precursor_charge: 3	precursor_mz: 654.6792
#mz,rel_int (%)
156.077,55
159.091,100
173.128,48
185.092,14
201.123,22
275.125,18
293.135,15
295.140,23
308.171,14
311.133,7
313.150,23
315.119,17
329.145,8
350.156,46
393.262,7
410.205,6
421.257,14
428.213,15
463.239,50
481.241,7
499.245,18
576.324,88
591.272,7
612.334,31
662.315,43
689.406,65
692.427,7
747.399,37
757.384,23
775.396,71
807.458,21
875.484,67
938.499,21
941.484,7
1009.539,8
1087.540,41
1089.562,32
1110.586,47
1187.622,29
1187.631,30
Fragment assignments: 156.08 -> y1 +H; 293.14 -> y2 +H; 350.16 -> y3 +G; 463.24 -> y4 +I; 576.32 -> y5 +L; 689.41 -> y6 +L; 875.48 -> y7 +W; 1187.63 -> y10 +PSQ; 591.27 -> b6; 662.32 -> b7 +A; 775.40 -> b8 +L; 1087.54 -> b11 +PSQ; 275.13 -> y2-H2O; 757.38 -> b8-H2O; 747.40 -> a8; 185.09 -> int(PS); 295.14 -> int(PSQ-H2O); 308.17 -> int(IGH); 313.15 -> int(PSQ); 329.15 -> int(PSGS); 421.26 -> int(LIGH); 428.21 -> int(PSGSV); 159.09 -> imm(W)
What it could be:
1) YPSGSVALPSQWLLIGHH (confidence 0.99)
Explained intensity: 72%
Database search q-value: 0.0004
From protein: Serine/threonine-protein kinase/endoribonuclease IRE2 (ERN2, Q76MJ5)
Location: 346-363
Taxon: Homo sapiens
Neutral mass: 1961.016 Da
Cleavage: one end was not made by the enzyme
Order not shown by the fragments: Y1-V6, P9-Q11

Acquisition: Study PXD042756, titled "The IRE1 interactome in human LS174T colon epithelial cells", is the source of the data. The sample material stems from Homo sapiens. Recorded for this sample: strain: LS174T; material: colon epithelial cell line. Digest: trypsin. Data acquired on Q Exactive. The peak lists were processed by MaxQuant, which moves fragments of known charge to their 1+ m/z.